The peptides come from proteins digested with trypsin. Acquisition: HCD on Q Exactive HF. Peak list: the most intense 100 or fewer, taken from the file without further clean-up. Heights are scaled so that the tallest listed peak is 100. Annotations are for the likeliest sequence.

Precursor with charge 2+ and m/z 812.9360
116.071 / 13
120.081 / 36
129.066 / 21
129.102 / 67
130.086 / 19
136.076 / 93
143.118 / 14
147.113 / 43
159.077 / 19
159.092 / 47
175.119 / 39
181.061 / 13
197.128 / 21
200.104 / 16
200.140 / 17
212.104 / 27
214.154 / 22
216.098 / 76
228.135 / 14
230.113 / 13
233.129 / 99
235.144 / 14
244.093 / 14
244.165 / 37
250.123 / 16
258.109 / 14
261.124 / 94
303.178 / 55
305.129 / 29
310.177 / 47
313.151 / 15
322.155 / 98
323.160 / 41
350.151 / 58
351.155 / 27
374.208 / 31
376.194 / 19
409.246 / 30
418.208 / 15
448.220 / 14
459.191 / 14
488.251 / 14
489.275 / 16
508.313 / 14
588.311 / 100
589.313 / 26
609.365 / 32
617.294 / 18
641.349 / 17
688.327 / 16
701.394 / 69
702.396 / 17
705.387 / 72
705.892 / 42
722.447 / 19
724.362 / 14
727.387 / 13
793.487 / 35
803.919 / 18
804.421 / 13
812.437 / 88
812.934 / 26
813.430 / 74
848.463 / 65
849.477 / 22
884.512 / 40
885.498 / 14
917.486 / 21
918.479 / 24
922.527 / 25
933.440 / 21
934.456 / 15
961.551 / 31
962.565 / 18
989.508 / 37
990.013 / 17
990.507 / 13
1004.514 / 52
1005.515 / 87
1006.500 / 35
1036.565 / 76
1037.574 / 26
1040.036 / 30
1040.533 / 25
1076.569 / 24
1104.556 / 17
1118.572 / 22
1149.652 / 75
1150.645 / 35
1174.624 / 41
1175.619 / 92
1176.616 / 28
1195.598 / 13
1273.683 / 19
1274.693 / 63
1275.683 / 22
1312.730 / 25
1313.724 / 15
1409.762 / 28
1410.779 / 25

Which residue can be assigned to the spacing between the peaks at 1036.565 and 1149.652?
Taking the difference yields 113.087, in agreement with leucine or isoleucine (L/I), residue mass 113.084.

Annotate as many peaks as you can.
136.08 is imm(Y), 1036.57 is y9, 216.10 is b2, 1149.65 is y10, 705.39 is y12^2, 129.10 is y1-H2O, 310.18 is y2, 147.11 is y1, 705.89 is y12^2+i, 793.49 is y7, 609.37 is y5, 374.21 is internal PYL, 409.25 is y3, 1409.76 is y12, 812.93 is prec^2, 1037.57 is y9+i, 1312.73 is y11, 922.53 is y8, 130.09 is y1-NH3, 722.45 is y6, 617.29 is internal PYLNE, 688.33 is internal PYLNEA, 1313.72 is y11+i, 313.15 is b3, 459.19 is b4-NH3, 508.31 is y4, 488.25 is internal NPYL

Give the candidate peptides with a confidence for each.
1) TNPYLNEAITVVYK	0.99
Another precursor seems to contribute: WYVGISSNNLLNSR, charge 2, m/z 811.92; its peaks: 175.12 is y1, 350.15 is b2, 376.19 is y3, 489.28 is y4, 917.49 is y8, 1004.51 is y9, 1174.62 is y11, 1273.68 is y12